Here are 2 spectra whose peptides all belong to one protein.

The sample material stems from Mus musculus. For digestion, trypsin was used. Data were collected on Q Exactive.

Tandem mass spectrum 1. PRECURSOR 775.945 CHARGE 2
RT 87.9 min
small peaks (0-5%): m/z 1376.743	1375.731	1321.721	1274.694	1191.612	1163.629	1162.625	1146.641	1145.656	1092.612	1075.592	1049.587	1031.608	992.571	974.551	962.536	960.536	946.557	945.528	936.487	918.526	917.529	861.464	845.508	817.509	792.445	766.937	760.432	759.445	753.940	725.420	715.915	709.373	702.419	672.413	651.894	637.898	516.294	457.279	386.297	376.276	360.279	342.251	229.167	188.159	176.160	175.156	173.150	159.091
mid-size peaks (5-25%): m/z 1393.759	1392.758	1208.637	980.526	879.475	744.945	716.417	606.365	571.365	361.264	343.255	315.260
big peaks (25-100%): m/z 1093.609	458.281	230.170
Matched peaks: 606.365 y_3, 792.445 y_4, 879.475 y_5, 980.526 y_6, 1093.609 y_7, 1208.637 y_8, 343.255 b_1, 458.281 b_2, 571.365 b_3, 672.413 b_4, 759.445 b_5, 945.528 b_6, 651.894 b_7^2, 716.417 b_8^2, 861.464 y_5-H2O, 1075.592 y_7-H2O, 1191.612 y_8-NH3, 315.260 a_1, 917.529 a_6, 766.937 prec-H2O^2, 159.091 immonium W, 230.170 cleaved tag, 918.526 a_6 13C
Top hit: [+229.1629]-LN[+0.9840]LTSWK[+229.1629]ET
Match confidence: 0.99

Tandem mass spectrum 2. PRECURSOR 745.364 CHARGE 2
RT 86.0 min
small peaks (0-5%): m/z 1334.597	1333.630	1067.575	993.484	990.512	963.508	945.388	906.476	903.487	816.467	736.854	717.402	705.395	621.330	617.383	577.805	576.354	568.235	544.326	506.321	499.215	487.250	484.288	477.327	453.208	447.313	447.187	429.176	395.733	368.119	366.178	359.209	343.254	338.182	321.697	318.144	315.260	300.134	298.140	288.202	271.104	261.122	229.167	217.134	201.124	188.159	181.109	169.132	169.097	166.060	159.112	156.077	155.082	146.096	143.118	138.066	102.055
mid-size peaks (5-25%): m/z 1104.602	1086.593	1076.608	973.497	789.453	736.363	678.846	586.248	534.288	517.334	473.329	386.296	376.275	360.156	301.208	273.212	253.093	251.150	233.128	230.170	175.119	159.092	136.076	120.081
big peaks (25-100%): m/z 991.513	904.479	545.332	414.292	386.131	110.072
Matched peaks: 386.131 y_3, 499.215 y_4, 586.248 y_5, 945.388 y_8, 301.208 b_1, 414.292 b_2, 545.332 b_3, 789.453 b_5, 904.479 b_6, 991.513 b_7, 1104.602 b_8, 621.330 b_9^2, 678.846 b_10^2, 368.119 y_3-H2O, 568.235 y_5-H2O, 973.497 b_7-H2O, 1086.593 b_8-H2O, 273.212 a_1, 386.296 a_2, 517.334 a_3, 1076.608 a_8, 736.363 prec-H2O^2, 736.854 prec-NH3^2, 201.124 internal-SL, 251.150 internal-LH, 253.093 internal-HD, 338.182 internal-SLH, 360.156 internal-PFD, 366.178 internal-LHD, 447.187 internal-PFDS, 453.208 internal-DSLH, 110.072 immonium H, 120.081 immonium F, 230.170 cleaved tag
Top hit: [+229.1629]-ALMPFDSLHDD
Match confidence: 0.99

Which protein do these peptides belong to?
Myeloperoxidase (Mpo, P11247).

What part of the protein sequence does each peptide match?
ALMPFDSLHDD (349-359), LNLTSWKET (710-718).

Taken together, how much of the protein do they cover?
They account for 20 of the protein's 718 residues (3%).